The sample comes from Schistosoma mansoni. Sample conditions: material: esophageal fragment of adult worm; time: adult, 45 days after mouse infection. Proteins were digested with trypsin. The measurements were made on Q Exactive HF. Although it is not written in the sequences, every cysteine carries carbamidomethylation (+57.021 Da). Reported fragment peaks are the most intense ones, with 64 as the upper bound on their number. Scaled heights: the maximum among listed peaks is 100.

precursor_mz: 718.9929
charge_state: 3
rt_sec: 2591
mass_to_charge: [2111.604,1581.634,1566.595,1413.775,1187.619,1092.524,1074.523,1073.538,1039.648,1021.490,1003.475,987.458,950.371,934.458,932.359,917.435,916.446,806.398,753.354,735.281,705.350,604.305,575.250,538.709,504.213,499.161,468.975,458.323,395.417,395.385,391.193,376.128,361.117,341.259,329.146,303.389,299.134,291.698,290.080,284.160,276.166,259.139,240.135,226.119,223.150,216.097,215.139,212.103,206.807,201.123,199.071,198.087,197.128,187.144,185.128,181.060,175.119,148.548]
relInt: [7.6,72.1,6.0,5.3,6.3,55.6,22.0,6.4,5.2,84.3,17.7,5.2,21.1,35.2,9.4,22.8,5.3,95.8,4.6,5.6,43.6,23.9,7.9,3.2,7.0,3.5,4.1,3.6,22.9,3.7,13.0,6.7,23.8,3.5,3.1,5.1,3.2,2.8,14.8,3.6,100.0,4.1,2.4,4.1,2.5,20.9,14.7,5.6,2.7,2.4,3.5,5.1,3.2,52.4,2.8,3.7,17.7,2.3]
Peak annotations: [(175.119, "y1 +R"), (276.166, "y2 +T"), (391.193, "y3 +D"), (604.305, "y5 +NV"), (705.350, "y6 +T"), (806.398, "y7 +T"), (934.458, "y8 +Q"), (1021.490, "y9 +S"), (1092.524, "y10 +A"), (215.139, "b2 +TL"), (504.213, "b4 +CE"), (575.250, "b5 +A"), (735.281, "b6 +C"), (950.371, "b8 +SQ"), (259.139, "y2-NH3"), (916.446, "y8-H2O"), (917.435, "y8-NH3"), (1003.475, "y9-H2O"), (1074.523, "y10-H2O"), (197.128, "b2-H2O"), (932.359, "b8-H2O"), (187.144, "a2"), (185.128, "internal LA"), (198.087, "internal SQ-H2O"), (216.097, "internal SQ"), (290.080, "internal CE"), (329.146, "internal NVD"), (361.117, "internal CEA"), (376.128, "internal CSQ")]
Possible identities:
  TLCEACSQLASQTTNVDTR | 99%
Modifications: only the fixed ones; Elemental formula: C84H143N27O35S2; Mass error: -5.2 ppm; Matched intensity: 78%